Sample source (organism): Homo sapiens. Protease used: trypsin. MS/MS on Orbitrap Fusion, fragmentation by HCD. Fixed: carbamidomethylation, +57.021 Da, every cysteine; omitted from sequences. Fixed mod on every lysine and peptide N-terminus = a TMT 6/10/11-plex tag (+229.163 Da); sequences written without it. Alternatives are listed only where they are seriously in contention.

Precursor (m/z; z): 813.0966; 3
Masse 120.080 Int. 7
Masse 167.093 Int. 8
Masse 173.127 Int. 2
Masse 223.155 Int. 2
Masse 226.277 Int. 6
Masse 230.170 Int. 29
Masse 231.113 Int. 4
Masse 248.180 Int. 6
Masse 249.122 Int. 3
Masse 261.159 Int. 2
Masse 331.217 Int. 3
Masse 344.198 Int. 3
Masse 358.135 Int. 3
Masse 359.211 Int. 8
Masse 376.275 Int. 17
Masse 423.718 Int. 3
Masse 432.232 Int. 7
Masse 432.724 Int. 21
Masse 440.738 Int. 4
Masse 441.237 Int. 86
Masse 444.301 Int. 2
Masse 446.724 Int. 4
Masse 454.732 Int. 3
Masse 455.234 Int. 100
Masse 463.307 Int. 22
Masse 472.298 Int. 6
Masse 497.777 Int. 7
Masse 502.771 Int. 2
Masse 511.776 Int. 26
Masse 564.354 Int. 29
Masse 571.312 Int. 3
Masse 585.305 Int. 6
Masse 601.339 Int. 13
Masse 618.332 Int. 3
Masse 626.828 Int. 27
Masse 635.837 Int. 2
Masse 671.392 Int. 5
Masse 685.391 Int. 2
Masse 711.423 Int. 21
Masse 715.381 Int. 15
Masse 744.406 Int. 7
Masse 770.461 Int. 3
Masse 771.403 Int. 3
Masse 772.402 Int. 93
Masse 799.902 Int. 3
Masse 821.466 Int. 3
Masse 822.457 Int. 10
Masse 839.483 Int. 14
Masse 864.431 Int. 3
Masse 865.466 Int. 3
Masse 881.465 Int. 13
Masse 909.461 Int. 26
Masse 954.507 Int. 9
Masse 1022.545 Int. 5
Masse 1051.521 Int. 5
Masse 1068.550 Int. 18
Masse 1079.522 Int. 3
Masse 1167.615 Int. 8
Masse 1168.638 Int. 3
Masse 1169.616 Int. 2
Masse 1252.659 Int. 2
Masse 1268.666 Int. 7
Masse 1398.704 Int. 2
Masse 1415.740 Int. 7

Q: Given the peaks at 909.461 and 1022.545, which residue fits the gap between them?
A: With a residue mass of 113.084, leucine or isoleucine (L/I) matches the gap of 113.084.

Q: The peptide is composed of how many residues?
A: Residues: 17.

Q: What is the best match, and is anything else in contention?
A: EIENGHIFTVNDQFTSK
How sure: 99%

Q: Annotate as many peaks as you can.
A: 376.275 [y1]; 463.307 [y2]; 564.354 [y3]; 711.423 [y4]; 839.483 [y5]; 954.507 [y6]; 1068.550 [y7]; 1167.615 [y8]; 1268.666 [y9]; 1415.740 [y10]; 359.211 [b1]; 472.298 [b2]; 601.339 [b3]; 715.381 [b4]; 772.402 [b5]; 909.461 [b6]; 455.234 [b6(2+)]; 1022.545 [b7]; 511.776 [b7(2+)]; 1169.616 [b8]; 585.305 [b8(2+)]; 635.837 [b9(2+)]; 799.902 [b12(2+)]; 821.466 [y5-H2O]; 822.457 [y5-NH3]; 1051.521 [y7-NH3]; 1398.704 [y10-NH3]; 446.724 [b6-NH3(2+)]; 502.771 [b7-H2O(2+)]; 1252.659 [b9-H2O]; 626.828 [b9-H2O(2+)]; 331.217 [a1]; 444.301 [a2]; 744.406 [a5]; 881.465 [a6]; 231.113 [internal FT-H2O]; 249.122 [internal FT]; 261.159 [internal IF]; 358.135 [internal NDQ]; 120.080 [Imm-F]; 230.170 [intact tag]

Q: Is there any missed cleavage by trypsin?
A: No missed sites.

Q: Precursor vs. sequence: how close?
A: Calculation gives m/z 813.0970, hence an error of -0.5 ppm.

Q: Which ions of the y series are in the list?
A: y1, y2, y3, y4, y5, y6, y7, y8, y9 and y10.

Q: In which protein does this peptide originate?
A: Cullin-3 (CUL3, Q13618), residues 652 to 668.